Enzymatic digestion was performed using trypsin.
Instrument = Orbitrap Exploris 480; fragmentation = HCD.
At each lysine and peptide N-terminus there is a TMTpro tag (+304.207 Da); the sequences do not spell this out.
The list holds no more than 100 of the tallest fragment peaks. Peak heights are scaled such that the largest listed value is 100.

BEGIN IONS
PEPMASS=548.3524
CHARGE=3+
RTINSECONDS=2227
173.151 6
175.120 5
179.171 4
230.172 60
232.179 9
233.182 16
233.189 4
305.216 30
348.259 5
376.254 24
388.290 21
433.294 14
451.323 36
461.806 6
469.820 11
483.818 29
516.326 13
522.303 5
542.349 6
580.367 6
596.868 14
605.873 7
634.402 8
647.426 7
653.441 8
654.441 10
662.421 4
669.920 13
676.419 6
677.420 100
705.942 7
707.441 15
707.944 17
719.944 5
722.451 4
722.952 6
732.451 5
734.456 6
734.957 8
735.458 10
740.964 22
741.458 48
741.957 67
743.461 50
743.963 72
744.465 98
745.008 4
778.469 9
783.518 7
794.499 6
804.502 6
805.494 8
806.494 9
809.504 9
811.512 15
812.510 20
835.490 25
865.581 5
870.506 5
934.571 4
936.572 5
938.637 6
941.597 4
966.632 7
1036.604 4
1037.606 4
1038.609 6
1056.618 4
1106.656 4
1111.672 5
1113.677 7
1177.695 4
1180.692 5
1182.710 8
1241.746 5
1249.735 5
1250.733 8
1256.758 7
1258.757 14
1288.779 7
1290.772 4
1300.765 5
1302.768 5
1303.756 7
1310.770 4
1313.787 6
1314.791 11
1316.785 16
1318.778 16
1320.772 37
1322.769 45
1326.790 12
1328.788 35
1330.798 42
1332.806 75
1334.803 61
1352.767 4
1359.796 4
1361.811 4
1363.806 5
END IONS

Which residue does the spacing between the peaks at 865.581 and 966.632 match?
The gap is 101.051, which matches threonine (T), residue mass 101.048.

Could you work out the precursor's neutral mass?
Mass (neutral) 1642.035 Da, computed as (m/z − 1.00728) × 3.

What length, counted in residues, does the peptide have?
Its length is 7 residues.

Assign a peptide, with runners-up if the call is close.
AKGTPEK
Confidence: firm

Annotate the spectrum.
305.216 → cleaved tag
348.259 → a1
376.254 → b1
433.294 → b3 2+
451.323 → y1
483.818 → b4 2+
542.349 → p-H2O 3+
580.367 → y2
596.868 → b6 2+
634.402 → y6 2+
677.420 → y3
778.469 → y4
835.490 → y5
865.581 → b3
938.637 → a4
966.632 → b4

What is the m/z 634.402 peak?
The m/z 634.402 peak is y6 2+, meaning the last 6 residues (KGTPEK), charge 2+.

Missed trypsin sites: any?
No cut occurred after K2, so the count is 1.